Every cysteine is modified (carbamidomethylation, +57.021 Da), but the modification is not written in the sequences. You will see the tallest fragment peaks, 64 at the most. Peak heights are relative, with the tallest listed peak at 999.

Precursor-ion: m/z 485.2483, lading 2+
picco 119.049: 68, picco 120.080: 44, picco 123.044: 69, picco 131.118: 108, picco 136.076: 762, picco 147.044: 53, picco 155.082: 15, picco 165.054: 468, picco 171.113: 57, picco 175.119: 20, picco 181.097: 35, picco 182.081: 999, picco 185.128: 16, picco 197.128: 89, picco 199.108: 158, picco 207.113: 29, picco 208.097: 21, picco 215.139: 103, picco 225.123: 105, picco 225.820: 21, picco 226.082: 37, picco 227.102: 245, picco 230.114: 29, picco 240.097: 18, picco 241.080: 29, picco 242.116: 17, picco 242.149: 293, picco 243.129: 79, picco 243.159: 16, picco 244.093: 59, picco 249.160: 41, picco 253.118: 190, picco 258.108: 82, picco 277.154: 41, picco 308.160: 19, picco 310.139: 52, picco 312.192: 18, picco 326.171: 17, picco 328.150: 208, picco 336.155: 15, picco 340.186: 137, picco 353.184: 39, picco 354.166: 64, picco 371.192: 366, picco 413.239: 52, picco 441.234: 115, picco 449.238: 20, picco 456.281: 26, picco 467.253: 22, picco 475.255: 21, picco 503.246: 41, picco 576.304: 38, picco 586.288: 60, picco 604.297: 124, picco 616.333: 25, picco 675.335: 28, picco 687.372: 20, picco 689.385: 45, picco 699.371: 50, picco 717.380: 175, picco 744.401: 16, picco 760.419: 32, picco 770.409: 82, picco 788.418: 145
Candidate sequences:
1. TPEIYLAY, probability 99%
Modifications: none
Elemental formula: C47H68N8O14
Mass error: -3.6 ppm
Explained intensity: 61%
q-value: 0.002
Observed mass: 968.482 Da
Cleavage: one end was not made by the enzyme
Stretches of unproven order: T1-P2
Annotation:
136.076: imm Y
171.113: a2
181.097: b2-H2O
182.081: y1
185.128: int(LA)
199.108: b2
227.102: int(PE)
249.160: int(IY-CO)
253.118: y2
277.154: int(IY)
310.139: b3-H2O
328.150: b3
340.186: int(PEI)
413.239: a4
441.234: b4
503.246: int(PEIY)
576.304: a5
586.288: b5-H2O
604.297: b5
616.333: int(PEIYL)
687.372: int(PEIYLA)
689.385: a6
699.371: b6-H2O
717.380: b6
760.419: a7
770.409: b7-H2O
788.418: b7

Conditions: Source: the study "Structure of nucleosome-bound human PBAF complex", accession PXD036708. The biological source of the sample is Homo sapiens. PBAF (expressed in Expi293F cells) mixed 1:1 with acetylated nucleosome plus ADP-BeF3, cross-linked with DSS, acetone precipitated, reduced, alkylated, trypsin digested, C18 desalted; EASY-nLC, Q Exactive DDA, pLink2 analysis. The sample: strain: Expi293F; material: purified recombinant PBAF complex bound to acetylated nucleosome; treatment: DSS cross-linking with ADP-BeF3. The digest was prepared with trypsin. MS instrument: Q Exactive | fragmentation: HCD.